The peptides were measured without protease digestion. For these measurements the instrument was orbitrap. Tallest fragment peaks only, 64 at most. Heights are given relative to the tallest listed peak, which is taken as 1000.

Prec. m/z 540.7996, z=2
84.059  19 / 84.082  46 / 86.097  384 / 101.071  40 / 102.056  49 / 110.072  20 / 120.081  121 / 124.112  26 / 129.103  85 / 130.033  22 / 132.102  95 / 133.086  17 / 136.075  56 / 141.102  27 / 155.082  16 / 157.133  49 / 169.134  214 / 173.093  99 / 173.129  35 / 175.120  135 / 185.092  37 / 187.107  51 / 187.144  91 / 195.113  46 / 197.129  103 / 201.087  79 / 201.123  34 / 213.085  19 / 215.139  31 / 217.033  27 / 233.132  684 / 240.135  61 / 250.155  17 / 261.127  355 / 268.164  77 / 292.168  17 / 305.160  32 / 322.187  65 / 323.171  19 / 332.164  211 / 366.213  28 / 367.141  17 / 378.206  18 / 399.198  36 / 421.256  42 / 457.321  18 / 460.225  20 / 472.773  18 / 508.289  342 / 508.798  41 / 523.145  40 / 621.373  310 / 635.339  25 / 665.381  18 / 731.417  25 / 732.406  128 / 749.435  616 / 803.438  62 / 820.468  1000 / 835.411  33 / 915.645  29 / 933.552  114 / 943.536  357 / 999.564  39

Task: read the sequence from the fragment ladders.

The precursor appears at m/z 540.7996 with charge 2+; its neutral mass is 1079.585 Da.

Here is the y series, read from the C-terminus and starting from water plus a proton (19.018):
y1 175.120: +156.102 = R
y2 322.187: +147.067 = F
y3 421.256: +99.069 = V
y4 508.289: +87.033 = S
y5 621.373: +113.084 = L/I
y6 749.435: +128.062 = Q
y7 820.468: +71.033 = A
y8 933.552: +113.084 = L/I
Spacing between the final y ion and MH+: 147.04 = M(+15.99)

b ladder, read from the N-terminal end, beginning with a proton (1.007):
b2 261.127: +260.120 = possibly L/I + M(+15.99), or P + Y (order not shown)
b3 332.164: +71.037 = A
b4 460.225: +128.061 = Q

The peptide in the match is M(ox)LAQLSVFR, at 1079.580 Da by calculation. Telling L from I takes more than these masses.

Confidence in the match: 99%
Labelled peaks: 86.097 is immonium L/I, 101.071 is immonium Q, 120.081 is immonium F, 173.129 is LS-28 internal, 175.120 is y1, 187.107 is SV internal, 197.129 is b2-64, 201.123 is LS internal, 233.132 is a2, 261.127 is b2, 268.164 is b3-64, 305.160 is y2-17, 322.187 is y2, 332.164 is b3, 366.213 is y6-18^2+, 421.256 is y3, 460.225 is b4, 508.289 is y4, 508.798 is precursor-64^2+, 621.373 is y5, 731.417 is y6-18, 732.406 is y6-17, 749.435 is y6, 803.438 is y7-17, 820.468 is y7, 933.552 is y8